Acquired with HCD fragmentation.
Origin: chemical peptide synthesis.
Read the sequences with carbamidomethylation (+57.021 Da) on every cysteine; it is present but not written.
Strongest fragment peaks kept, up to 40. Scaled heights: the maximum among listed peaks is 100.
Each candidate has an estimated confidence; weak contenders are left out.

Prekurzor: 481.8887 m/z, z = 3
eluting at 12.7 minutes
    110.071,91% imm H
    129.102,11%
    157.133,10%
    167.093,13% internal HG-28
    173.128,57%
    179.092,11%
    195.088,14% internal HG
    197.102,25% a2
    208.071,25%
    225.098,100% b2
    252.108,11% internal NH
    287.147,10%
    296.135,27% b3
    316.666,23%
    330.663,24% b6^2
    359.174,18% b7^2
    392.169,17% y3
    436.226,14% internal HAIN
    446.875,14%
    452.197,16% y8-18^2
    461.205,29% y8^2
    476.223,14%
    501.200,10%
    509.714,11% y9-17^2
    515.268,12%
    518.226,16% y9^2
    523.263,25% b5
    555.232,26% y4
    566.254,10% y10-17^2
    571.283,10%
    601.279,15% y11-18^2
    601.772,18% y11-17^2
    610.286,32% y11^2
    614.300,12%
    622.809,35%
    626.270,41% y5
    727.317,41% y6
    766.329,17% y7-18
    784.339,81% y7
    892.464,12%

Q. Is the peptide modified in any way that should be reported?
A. None.

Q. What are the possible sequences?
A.
#1 SHAINHGTAYCGR - confident, 99%

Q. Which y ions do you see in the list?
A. y3, y4, y5, y6, y7, y8, y9 and y11.